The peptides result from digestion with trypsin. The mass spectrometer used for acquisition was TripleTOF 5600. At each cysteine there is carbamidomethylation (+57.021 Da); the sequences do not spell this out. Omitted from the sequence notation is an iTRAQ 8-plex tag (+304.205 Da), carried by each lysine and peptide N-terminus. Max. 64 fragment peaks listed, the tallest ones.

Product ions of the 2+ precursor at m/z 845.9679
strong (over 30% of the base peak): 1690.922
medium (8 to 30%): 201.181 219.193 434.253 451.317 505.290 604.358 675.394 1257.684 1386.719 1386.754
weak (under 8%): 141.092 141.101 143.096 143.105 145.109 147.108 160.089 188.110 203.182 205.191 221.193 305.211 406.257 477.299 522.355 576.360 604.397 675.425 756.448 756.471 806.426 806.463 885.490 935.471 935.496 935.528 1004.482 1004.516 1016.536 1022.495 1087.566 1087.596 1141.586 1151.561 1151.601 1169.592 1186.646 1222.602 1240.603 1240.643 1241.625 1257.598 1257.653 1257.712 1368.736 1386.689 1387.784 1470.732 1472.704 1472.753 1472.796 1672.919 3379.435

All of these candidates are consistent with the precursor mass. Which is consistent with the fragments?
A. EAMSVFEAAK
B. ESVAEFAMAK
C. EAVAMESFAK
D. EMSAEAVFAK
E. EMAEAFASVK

Best fit: C
b and y ions matched: 8 for A, 6 for B, 17 for C, 7 for D and 4 for E.

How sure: 0.99
Fragment annotation: {"cleaved tag": 305.211, "a1": 406.257, "b1": 434.253, "y1": 451.317, "a2": 477.299, "b2": 505.290, "y2": 522.355, "a3": 576.360, "b3": 604.358, "b4": 675.394, "y4": 756.448, "b5": 806.426, "y5": 885.490, "b6": 935.471, "b7-H2O": 1004.516, "y6": 1016.536, "b7": 1022.495, "y7": 1087.566, "a8": 1141.586, "b8-H2O": 1151.561, "b8": 1169.592, "y8": 1186.646, "b9-H2O": 1222.602, "b9": 1240.603, "y9-NH3": 1240.643, "y9": 1257.684, "p": 1690.922}